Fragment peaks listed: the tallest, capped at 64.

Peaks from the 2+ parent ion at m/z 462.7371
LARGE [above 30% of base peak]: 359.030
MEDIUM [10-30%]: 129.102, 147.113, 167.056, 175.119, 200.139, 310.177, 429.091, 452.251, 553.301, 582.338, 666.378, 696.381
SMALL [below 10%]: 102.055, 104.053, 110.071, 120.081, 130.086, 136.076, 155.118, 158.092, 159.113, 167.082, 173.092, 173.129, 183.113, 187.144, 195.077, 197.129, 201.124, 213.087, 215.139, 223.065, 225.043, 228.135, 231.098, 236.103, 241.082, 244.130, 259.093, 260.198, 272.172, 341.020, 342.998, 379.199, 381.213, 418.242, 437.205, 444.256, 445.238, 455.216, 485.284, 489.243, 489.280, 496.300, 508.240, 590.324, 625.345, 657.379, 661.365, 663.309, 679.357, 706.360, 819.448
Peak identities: 147.11 is y_1, 310.18 is y_2, 381.21 is y_3, 452.25 is y_4, 553.30 is y_5, 666.38 is y_6, 259.09 is b_2, 129.10 is y_1-H2O, 130.09 is y_1-NH3, 241.08 is b_2-H2O, 455.22 is b_4-H2O, 102.06 is a_1, 231.10 is a_2, 244.13 is int. TAA, 136.08 is imm Y
Putative IDs:
1) EELTAAYK, probability 99%
Modified residues: none; Formula: C41H65N9O15; Share of listed intensity explained: 28%; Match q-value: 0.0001

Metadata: Sample conditions: organism: Cuerna striata; material: spermatostyles (pooled from several males); extract: SDS-PAGE gel slice, in-gel tryptic digest; fraction: gel slice 2. Enzyme used for proteolysis: trypsin. The mass spectrometer used for acquisition was Orbitrap Fusion Lumos.